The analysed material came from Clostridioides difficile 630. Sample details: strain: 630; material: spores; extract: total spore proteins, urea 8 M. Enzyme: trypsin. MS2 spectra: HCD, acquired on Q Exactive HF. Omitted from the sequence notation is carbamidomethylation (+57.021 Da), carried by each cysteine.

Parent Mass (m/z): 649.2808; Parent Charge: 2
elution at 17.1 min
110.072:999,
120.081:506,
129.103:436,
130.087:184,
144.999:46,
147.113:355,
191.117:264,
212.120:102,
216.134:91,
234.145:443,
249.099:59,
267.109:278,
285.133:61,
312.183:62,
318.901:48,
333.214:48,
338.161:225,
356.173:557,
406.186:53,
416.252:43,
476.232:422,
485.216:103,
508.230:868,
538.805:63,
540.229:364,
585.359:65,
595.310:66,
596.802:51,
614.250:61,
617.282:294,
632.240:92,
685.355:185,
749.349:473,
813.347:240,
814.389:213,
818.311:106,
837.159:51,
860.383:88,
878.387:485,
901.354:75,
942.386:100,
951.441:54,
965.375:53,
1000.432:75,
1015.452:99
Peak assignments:
- y1 +K, 147.113
- y2 +S, 234.145
- y3 +V, 333.214
- y7, 813.347
- y8 +E, 942.386
- y9++ +H, 540.229
- b3 +AFH, 356.173
- b4 +E, 485.216
- b7 +GM(+15.99)E, 818.311
- y1-H2O, 129.103
- y1-NH3, 130.087
- y2-H2O, 216.134
- y4-CH4SO, 416.252
- y7-CH4SO, 749.349
- y8-CH4SO, 878.387
- y9-CH4SO, 1015.452
- y9-CH4SO++, 508.230
- b3-H2O, 338.161
- b8-CH4SO, 901.354
- a2, 191.117
- parent-CH4SO++, 617.282
- HE-H2O internal, 249.099
- HE internal, 267.109
- FH internal, 285.133
- imm. H, 110.072
- imm. F, 120.081
Matches:
- AFHEGM(+15.99)EM(+15.99)VSK 99%
PTMs: oxidation on M6 and oxidation on M8 | Explained intensity: 81% | Bond coverage: 7 of 10 | From protein: Indole pyruvate ferredoxin/flavodoxin oxidoreductase (iorB, Q181W6) | Protein's organism: Clostridioides difficile | Precursor neutral mass: 1296.547 Da | Order not fixed by the main ion series: A1-F2, G5-E7